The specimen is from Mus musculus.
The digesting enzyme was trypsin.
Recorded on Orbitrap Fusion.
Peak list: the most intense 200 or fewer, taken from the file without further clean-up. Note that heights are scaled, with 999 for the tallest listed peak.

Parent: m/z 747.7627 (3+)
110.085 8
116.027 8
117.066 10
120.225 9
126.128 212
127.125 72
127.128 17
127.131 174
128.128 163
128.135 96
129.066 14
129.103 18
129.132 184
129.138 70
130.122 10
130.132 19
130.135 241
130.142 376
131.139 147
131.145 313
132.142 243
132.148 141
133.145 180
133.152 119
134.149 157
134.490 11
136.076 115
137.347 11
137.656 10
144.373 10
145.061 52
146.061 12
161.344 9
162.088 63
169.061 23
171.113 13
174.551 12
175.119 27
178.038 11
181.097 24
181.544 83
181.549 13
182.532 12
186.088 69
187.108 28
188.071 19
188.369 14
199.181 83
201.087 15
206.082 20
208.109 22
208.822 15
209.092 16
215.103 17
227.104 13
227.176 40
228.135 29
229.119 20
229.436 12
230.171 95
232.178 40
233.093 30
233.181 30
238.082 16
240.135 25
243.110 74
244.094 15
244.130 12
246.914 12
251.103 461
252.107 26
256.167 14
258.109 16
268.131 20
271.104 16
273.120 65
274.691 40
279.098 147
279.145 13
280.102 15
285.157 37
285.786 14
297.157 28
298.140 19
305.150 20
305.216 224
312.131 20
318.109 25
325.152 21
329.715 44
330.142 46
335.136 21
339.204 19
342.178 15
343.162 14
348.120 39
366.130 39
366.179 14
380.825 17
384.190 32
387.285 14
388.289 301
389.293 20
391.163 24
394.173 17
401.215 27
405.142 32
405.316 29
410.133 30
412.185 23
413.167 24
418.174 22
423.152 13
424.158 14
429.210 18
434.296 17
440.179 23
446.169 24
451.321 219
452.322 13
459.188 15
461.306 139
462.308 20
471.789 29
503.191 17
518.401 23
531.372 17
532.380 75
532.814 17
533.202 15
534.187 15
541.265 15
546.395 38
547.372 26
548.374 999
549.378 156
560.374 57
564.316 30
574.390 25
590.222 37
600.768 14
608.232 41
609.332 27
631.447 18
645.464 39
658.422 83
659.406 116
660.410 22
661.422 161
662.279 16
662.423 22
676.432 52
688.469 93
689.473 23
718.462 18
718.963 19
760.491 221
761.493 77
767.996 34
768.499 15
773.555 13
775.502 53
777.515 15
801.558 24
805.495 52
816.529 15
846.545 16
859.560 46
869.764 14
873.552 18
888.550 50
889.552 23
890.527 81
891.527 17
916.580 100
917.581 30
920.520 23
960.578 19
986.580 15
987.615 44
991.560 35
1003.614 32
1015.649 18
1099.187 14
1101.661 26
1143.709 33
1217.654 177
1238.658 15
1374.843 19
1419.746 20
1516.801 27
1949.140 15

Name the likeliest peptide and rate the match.
DYSGQGVVK[TMTpro]LDVQPK[TMTpro] - very high

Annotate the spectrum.
- y(1), 451.32
- y(2), 548.37
- y(2)^2, 274.69
- y(3), 676.43
- y(4), 775.50
- y(5), 890.53
- y(6), 1003.61
- y(7)^2, 718.46
- y(8)^2, 768.00
- b(2), 279.10
- b(3), 366.13
- b(4), 423.15
- b(6), 608.23
- y(1)-NH3, 434.30
- y(3)-H2O, 658.42
- y(3)-NH3, 659.41
- y(6)-NH3, 986.58
- b(3)-H2O, 348.12
- b(4)-H2O, 405.14
- b(5)-H2O, 533.20
- b(5)-NH3, 534.19
- b(6)-H2O, 590.22
- a(2), 251.10
- int GQG, 243.11
- int GVV, 256.17
- int SGQ, 273.12
- int QGV, 285.16
- int SGQG, 330.14
- int GQGV, 342.18
- int DVQ, 343.16
- int VVK[TMTpro], 631.45
- int VK[TMTpro]L, 645.46
- int K[TMTpro]LD, 661.42
- int GVVK[TMTpro], 688.47
- int VK[TMTpro]LD, 760.49
- imm. Y, 136.08
- tag ion, 305.22
- tag reporter, 126.13
- tag reporter, 127.13
- tag reporter, 127.13
- tag reporter, 127.13
- tag reporter, 128.13
- tag reporter, 128.14
- tag reporter, 129.13
- tag reporter, 129.14
- tag reporter, 130.13
- tag reporter, 130.14
- tag reporter, 130.14
- tag reporter, 131.14
- tag reporter, 131.15
- tag reporter, 132.14
- tag reporter, 132.15
- tag reporter, 133.15
- tag reporter, 133.15
- tag reporter, 134.15
- a(2) iso1, 252.11
- b(2) iso1, 280.10
- y(1) iso1, 452.32
- y(2) iso1, 549.38
- y(3)-NH3 iso1, 660.41
- int K[TMTpro]LD iso1, 662.42
- int GVVK[TMTpro] iso1, 689.47
- y(7)^2 iso1, 718.96
- int VK[TMTpro]LD iso1, 761.49
- y(8)^2 iso1, 768.50
- y(5) iso1, 891.53

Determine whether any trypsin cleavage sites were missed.
The missed-cleavage count is 1, with no cut after K9.

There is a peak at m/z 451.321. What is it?
You are looking at y(1) at m/z 451.321, which corresponds to the last residue (K), charge 1+.